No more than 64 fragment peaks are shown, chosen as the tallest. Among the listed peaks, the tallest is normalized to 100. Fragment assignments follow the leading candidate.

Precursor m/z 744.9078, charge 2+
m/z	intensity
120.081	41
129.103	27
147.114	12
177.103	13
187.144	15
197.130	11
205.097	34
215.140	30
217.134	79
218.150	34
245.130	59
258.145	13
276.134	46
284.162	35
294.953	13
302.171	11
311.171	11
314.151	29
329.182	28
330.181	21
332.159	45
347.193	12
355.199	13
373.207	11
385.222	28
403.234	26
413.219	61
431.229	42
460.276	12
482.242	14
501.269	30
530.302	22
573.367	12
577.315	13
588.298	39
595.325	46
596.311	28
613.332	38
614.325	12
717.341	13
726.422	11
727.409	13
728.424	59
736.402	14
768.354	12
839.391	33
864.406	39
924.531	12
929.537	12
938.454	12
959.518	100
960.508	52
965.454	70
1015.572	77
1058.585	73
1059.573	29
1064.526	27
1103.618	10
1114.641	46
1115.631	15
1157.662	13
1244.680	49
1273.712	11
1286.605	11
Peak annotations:
* 147.114 = y1 +K
* 218.150 = y2 +A
* 347.193 = y3 +E
* 460.276 = y4 +I
* 573.367 = y5 +L
* 959.518 = y9
* 1058.585 = y10 +V
* 1157.662 = y11 +V
* 1244.680 = y12 +S
* 245.130 = b2 +PF
* 332.159 = b3 +S
* 431.229 = b4 +V
* 530.302 = b5 +V
* 129.103 = y1-H2O
* 329.182 = y3-H2O
* 614.325 = y12-NH3^2
* 314.151 = b3-H2O
* 413.219 = b4-H2O
* 217.134 = a2
* 403.234 = a4
* 736.402 = prec-NH3^2
* 120.081 = imm F
Peptide matches:
* PFSVVGSNQLIEAK	0.99
PTMs: none | Chemical formula: C67H109N17O21 | Matched intensity: 43% | Precursor neutral mass: 1487.801 Da | Residues the ladder does not order: P1-F2, G6-Q9

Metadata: The sample was obtained from Homo sapiens. Which fragmentation method? HCD.